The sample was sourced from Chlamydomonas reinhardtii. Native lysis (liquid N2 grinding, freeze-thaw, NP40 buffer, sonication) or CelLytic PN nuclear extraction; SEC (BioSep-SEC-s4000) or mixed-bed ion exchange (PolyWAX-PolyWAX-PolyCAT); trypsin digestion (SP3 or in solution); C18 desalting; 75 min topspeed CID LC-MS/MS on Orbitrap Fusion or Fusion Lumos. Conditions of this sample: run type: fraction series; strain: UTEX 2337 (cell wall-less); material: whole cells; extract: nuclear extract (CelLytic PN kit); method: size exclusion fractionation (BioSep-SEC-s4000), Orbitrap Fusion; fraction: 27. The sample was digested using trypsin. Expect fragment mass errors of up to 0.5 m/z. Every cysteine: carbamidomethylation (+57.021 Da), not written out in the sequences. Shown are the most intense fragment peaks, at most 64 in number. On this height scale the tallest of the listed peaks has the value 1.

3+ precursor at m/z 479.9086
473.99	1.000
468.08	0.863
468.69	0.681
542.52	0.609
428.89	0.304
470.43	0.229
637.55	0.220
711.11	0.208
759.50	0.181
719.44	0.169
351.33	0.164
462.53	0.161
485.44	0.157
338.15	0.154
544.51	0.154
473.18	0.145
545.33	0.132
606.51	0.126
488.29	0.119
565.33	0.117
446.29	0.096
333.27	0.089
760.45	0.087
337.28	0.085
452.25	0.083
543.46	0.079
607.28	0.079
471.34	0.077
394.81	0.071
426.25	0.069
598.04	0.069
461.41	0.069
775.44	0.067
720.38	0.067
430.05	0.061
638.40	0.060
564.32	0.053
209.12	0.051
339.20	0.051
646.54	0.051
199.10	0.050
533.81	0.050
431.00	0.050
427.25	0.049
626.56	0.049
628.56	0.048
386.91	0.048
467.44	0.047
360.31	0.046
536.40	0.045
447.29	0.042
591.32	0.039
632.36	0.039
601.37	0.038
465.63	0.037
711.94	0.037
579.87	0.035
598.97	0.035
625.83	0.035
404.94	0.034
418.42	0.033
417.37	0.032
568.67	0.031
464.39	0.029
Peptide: QPENLHSWLADK (confident)
Elemental formula: C64H96N18O20
Calculated mass: 1436.7048 Da
Matched intensity: 42%
Taxon: Chlamydomonas reinhardtii
Observed mass: 1436.704 Da
Peak annotations:
473.99	1.000 = p-H2O+++
468.08	0.863 = unassigned
468.69	0.681 = unassigned
542.52	0.609 = y9++
428.89	0.304 = y7++
470.43	0.229 = unassigned
637.55	0.220 = b11-H2O++
711.11	0.208 = unassigned
759.50	0.181 = unassigned
719.44	0.169 = y6 or b6
351.33	0.164 = b6-H2O++ or y6-H2O++
462.53	0.161 = unassigned
485.44	0.157 = y8++
338.15	0.154 = b3-NH3
544.51	0.154 = b9-H2O++
473.18	0.145 = unassigned
545.33	0.132 = unassigned
606.51	0.126 = unassigned
488.29	0.119 = unassigned
565.33	0.117 = b5-NH3
446.29	0.096 = y4
333.27	0.089 = y3
760.45	0.087 = unassigned
337.28	0.085 = b3-H2O
452.25	0.083 = b4-NH3
543.46	0.079 = unassigned
607.28	0.079 = unassigned
471.34	0.077 = unassigned
394.81	0.071 = unassigned
426.25	0.069 = unassigned
598.04	0.069 = unassigned
461.41	0.069 = unassigned
775.44	0.067 = unassigned
720.38	0.067 = unassigned
430.05	0.061 = unassigned
638.40	0.060 = unassigned
564.32	0.053 = b5-H2O
209.12	0.051 = unassigned
339.20	0.051 = unassigned
646.54	0.051 = unassigned
199.10	0.050 = unassigned
533.81	0.050 = unassigned
431.00	0.050 = unassigned
427.25	0.049 = unassigned
626.56	0.049 = unassigned
628.56	0.048 = unassigned
386.91	0.048 = unassigned
467.44	0.047 = unassigned
360.31	0.046 = unassigned
536.40	0.045 = unassigned
447.29	0.042 = unassigned
591.32	0.039 = unassigned
632.36	0.039 = y5
601.37	0.038 = unassigned
465.63	0.037 = unassigned
711.94	0.037 = unassigned
579.87	0.035 = unassigned
598.97	0.035 = unassigned
625.83	0.035 = unassigned
404.94	0.034 = unassigned
418.42	0.033 = unassigned
417.37	0.032 = unassigned
568.67	0.031 = unassigned
464.39	0.029 = unassigned